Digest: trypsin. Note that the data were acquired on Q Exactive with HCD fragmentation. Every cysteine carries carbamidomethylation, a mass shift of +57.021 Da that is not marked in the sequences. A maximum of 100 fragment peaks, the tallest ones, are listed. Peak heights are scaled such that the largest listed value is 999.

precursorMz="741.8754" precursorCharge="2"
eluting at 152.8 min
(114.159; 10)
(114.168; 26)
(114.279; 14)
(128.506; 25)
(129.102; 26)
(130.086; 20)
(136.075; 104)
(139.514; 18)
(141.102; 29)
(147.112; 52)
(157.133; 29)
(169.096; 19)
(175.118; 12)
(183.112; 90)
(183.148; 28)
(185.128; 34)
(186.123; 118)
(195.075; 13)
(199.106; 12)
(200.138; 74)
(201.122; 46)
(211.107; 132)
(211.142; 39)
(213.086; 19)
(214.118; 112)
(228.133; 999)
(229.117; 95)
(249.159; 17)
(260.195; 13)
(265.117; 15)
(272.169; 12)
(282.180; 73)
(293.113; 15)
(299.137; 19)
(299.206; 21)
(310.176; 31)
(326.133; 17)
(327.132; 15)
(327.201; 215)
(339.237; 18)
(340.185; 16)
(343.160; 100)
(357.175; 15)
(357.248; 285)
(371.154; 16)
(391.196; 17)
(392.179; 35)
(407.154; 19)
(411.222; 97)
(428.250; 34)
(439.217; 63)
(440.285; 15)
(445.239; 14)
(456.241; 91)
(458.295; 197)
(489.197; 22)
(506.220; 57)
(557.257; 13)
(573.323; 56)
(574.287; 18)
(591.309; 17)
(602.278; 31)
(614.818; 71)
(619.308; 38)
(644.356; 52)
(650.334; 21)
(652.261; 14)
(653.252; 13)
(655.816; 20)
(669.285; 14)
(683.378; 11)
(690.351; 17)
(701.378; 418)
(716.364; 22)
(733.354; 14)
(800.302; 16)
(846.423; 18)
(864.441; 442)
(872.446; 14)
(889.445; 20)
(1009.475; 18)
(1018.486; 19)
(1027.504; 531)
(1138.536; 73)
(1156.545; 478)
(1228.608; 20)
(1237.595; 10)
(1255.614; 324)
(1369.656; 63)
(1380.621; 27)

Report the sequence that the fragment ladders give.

The precursor sits at m/z 741.8754 with charge 2+, so the neutral mass is 1481.736 Da.

y ladder as read from the C-terminus, with water plus a proton (19.018) as the base:
y1 147.112: +128.094 = K
y2 260.195: +113.083 = L/I
y3 357.248: +97.053 = P
y4 458.295: +101.047 = T
y5 573.323: +115.028 = D
y6 644.356: +71.033 = A
y7 701.378: +57.022 = G
y8 864.441: +163.063 = Y
y9 1027.504: +163.063 = Y
y10 1156.545: +129.041 = E
y11 1255.614: +99.069 = V
y12 1369.656: +114.042 = N
End of the y ladder to MH+: 113.09 = L/I

b series, read from the N-terminus, starting from a proton (1.007):
b2 228.133: +227.126 = possibly A + R, or L/I + N, or Q + V (order not shown)
b3 327.201: +99.068 = V
b4 456.241: +129.040 = E
b5 619.308: +163.067 = Y

Sequence matched: INVEYYGADTPLK (theoretical mass 1481.740 Da). The mass differences alone cannot distinguish L from I.

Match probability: 99%
Marked peaks:
y1	147.112
y2	260.195
y3	357.248
y4	458.295
y5	573.323
y6	644.356
y7	701.378
y8	864.441
y9	1027.504
y10	1156.545
y11	1255.614
y12	1369.656
b2	228.133
b3	327.201
b4	456.241
b5	619.308
y1-H2O	129.102
y1-NH3	130.086
y3-H2O	339.237
y4-H2O	440.285
y8-H2O	846.423
y10-H2O	1138.536
y11-H2O	1237.595
b2-NH3	211.107
b3-NH3	310.176
b4-NH3	439.217
b5-NH3	602.278
a2	200.138
a3	299.206
a4	428.250
a5	591.309
parent-NH3^2+	733.354
internal PL-CO	183.148
internal NV-CO	186.123
internal TP	199.106
internal VE-CO	201.122
internal PL	211.142
internal NV	214.118
internal VE	229.117
internal EY-CO	265.117
internal EY	293.113
internal YY-CO	299.137
internal YY	327.132
internal NVE	343.160
internal VEY	392.179
internal YGAD	407.154
internal NVEY	506.220
imm Y	136.075